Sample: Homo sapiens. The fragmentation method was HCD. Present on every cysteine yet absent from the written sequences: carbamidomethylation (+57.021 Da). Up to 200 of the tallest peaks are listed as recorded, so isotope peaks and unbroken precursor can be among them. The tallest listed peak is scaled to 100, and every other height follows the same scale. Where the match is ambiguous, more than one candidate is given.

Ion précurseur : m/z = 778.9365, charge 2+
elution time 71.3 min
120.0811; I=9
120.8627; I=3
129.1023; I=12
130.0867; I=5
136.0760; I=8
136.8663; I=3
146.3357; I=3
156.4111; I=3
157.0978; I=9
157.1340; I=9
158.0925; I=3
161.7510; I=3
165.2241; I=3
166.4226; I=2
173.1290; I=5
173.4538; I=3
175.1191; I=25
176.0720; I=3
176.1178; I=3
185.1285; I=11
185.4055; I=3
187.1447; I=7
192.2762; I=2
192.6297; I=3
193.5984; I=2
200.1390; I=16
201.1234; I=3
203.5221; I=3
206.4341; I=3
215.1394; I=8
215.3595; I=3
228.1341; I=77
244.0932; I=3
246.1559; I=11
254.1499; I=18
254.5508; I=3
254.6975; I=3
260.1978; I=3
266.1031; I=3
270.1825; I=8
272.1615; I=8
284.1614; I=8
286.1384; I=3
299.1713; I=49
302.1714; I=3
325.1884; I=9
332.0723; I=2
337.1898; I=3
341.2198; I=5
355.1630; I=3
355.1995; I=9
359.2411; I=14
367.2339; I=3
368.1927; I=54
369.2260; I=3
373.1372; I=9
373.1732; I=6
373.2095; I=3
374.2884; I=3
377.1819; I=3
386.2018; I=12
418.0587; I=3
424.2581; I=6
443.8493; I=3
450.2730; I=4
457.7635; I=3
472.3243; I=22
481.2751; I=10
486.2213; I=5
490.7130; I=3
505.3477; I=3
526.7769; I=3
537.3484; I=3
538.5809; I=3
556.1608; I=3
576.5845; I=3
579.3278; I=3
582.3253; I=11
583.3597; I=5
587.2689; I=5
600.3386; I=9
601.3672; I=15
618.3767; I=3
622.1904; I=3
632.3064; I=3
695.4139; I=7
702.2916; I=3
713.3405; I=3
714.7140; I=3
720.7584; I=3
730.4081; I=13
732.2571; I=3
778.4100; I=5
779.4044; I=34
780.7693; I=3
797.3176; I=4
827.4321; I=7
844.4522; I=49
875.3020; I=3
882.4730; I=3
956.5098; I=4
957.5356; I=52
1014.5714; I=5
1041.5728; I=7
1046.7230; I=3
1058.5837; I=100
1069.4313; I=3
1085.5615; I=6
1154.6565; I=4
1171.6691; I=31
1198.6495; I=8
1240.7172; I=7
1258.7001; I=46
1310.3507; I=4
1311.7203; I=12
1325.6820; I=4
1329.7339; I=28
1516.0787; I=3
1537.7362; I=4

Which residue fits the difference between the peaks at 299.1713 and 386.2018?
It works out to 87.0305, which fits serine (S) (residue mass 87.0320).

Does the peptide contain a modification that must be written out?
Yes, carbamylation on the N-terminus.

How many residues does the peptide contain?
14 residues long.

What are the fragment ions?
internal IA-CO (157.13); y1-NH3 (158.09); internal SL-CO (173.13); y1 (175.12); internal IA (185.13); internal LT-CO (187.14); a2 (200.14); internal SL (201.12); internal LT (215.14); b2 (228.13); internal NE (244.09); y2 (246.16); internal IAS-H2O (254.15); internal IAS (272.16); internal SLT-H2O (284.16); b3 (299.17); internal SLT (302.17); y3 (359.24); b4-H2O (368.19); internal NEE (373.14); internal ASLT (373.21); b4 (386.20); y4 (472.32); b5-H2O (481.28); internal LNEE (486.22); b6-H2O (582.33); y5-H2O (583.36); b6 (600.34); y5 (601.37); b7-H2O (695.41); y6 (730.41); y7-NH3 (827.43); y7 (844.45); b9 (956.51); y8 (957.54); y9 (1058.58); y10 (1171.67); y11 (1258.70); b12 (1311.72); y12 (1329.73)

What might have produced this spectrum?
(+43.01)-AIASLTLNEEILAR, near certain

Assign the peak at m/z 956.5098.
You are looking at b9 at m/z 956.5098, which corresponds to the first 9 residues (AIASLTLNE), charge 1+.

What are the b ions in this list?
b2, b3, b4, b6, b9 and b12.

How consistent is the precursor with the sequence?
The error is +0.9 ppm relative to the theoretical m/z of 778.9358.

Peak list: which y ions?
y1, y2, y3, y4, y5, y6, y7, y8, y9, y10, y11 and y12.